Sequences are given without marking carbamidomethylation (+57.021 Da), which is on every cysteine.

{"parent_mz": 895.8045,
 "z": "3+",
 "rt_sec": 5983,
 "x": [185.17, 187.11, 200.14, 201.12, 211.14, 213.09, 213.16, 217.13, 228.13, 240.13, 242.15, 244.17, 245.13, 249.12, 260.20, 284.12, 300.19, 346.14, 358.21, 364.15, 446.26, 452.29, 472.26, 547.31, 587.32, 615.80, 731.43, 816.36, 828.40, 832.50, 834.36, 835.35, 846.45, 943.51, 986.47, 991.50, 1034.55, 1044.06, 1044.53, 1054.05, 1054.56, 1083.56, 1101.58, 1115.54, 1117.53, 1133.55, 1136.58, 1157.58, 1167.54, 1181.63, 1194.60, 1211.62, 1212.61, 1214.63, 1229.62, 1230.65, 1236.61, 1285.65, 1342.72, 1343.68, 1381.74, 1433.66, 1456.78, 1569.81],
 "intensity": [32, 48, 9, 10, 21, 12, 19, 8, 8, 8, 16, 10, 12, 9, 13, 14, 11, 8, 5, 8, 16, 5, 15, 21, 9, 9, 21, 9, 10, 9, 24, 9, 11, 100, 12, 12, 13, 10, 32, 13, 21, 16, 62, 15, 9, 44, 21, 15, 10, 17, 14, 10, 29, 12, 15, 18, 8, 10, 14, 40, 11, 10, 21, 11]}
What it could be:
  SVIPMHYGTFPLLQGTPDALTGELK: confident, 99%
Modifications: none
Chemical formula: C123H193N29O36S
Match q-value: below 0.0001
From protein: UPF0173 metal-dependent hydrolase MXAN_1394 (MXAN_1394, Q1DCH2)
Position in protein: 236-260
Protein's organism: Myxococcus xanthus
Measured neutral mass: 2684.392 Da
Residues the ladder does not order: S1-V2, P4-Y7, G8-T9, G15-T16, A19-L20, G22-E23, L24-K25
Peak assignments: int VI-CO = 185.17 | b2 = 187.11 | int IP = 211.14 | int PD = 213.09 | int VI = 213.16 | int FP-CO = 217.13 | int LQ = 242.15 | int FP = 245.13 | int TF = 249.12 | y2 = 260.20 | int PDA = 284.12 | b3 = 300.19 | int FPL = 358.21 | y4 = 446.26 | int PLLQ = 452.29 | y9 2+ = 472.26 | y5 = 547.31 | b11 2+ = 615.80 | y7 = 731.43 | b7 = 828.40 | y8 = 846.45 | y9 = 943.51 | b9 = 986.47 | y11-H2O = 1083.56 | y11 = 1101.58 | b10-H2O = 1115.54 | b10 = 1133.55 | y21-NH3 2+ = 1136.58 | y12-H2O = 1211.62 | y12 = 1229.62 | y13 = 1342.72 | b12 = 1343.68 | b13 = 1456.78

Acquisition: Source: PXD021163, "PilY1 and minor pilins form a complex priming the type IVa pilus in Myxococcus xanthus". Taxonomy: Myxococcus xanthus DK 1622. The sample: strain: DK1622 derivative. Digestion was done with trypsin. The mass spectrometer was Q Exactive.